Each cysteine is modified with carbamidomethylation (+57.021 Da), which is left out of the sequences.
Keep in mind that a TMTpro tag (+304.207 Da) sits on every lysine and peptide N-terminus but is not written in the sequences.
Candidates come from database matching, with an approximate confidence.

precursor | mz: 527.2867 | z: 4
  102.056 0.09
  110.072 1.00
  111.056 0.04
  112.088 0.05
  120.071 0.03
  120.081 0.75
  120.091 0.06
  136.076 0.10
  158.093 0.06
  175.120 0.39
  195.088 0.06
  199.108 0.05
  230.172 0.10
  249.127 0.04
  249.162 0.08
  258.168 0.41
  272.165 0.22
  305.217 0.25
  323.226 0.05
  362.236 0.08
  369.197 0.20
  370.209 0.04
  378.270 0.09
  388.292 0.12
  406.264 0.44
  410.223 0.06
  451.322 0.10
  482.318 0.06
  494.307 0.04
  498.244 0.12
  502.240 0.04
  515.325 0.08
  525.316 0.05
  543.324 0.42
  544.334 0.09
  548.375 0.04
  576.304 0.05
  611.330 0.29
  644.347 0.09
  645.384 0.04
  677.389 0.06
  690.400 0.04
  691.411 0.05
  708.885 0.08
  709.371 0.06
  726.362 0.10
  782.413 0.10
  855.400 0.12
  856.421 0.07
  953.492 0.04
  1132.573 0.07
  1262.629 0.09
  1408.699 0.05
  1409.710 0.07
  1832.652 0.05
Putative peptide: THFEKEDLEGHR, probability 0.99
Formula: C80[13C]14H146N22[15N]4O28 | Calculated monoisotopic mass: 2105.1151 Da | Precursor error: +1.2 ppm | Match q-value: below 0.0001 | From protein: Sodium-driven chloride bicarbonate exchanger (Slc4a10, Q5DTL9) | Residues: 35-46 | Order not fixed by the main ion series: G10-H11
Fragment annotation: E immonium (102.056), H immonium (110.072), R-NH3 immonium (112.088), F immonium (120.081), y1-NH3 (158.093), y1 (175.120), GH internal (195.088), b2++ (272.165), tag ion (305.217), y3 (369.197), a1 (378.270), b1 (406.264), b4++ (410.223), y4 (498.244), a2 (515.325), b2-H2O (525.316), b2 (543.324), y5 (611.330), y8++ (644.347), b3 (690.400), y9++ (708.885), y6 (726.362), y10++ (782.413), y7 (855.400)

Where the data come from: The sample derives from Mus musculus. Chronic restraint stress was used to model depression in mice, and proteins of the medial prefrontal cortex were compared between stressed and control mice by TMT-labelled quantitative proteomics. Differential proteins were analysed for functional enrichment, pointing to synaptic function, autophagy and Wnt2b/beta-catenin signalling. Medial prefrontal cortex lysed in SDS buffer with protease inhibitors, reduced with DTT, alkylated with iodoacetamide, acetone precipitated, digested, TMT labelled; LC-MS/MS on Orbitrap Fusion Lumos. The sample: material: medial prefrontal cortex. Digestion of the proteins employed trypsin. MS instrument: Orbitrap Fusion Lumos.